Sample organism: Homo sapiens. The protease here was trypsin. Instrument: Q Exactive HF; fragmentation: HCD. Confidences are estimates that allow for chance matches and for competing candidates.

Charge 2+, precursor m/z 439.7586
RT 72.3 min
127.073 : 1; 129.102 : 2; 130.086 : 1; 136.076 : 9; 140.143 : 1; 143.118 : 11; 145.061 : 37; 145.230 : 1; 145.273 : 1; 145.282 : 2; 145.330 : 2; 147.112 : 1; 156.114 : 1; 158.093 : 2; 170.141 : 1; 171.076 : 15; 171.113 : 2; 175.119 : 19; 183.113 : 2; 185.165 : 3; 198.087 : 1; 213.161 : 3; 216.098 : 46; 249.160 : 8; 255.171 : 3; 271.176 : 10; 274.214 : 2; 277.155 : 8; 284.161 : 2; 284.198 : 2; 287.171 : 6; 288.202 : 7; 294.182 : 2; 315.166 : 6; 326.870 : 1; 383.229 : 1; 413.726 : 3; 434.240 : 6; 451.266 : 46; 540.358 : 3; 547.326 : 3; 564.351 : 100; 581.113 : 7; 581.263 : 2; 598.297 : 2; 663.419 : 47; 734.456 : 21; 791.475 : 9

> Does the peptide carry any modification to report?
Negative.

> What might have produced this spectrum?
SGAVLYIR [confident]

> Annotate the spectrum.
  175.119 y1
  288.202 y2
  451.266 y3
  564.351 y4
  663.419 y5
  734.456 y6
  791.475 y7
  145.061 b2
  216.098 b3
  315.166 b4
  158.093 y1-NH3
  271.176 y2-NH3
  434.240 y3-NH3
  547.326 y4-NH3
  198.087 b3-H2O
  287.171 a4
  143.118 int. AV-CO
  171.113 int. AV
  185.165 int. VL-CO
  213.161 int. VL
  249.160 int. LY-CO
  277.155 int. LY
  284.198 int. AVL
  136.076 immonium Y

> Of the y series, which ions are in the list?
y1, y2, y3, y4, y5, y6 and y7.

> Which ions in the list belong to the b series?
b2, b3 and b4.

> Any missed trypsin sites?
No site was missed.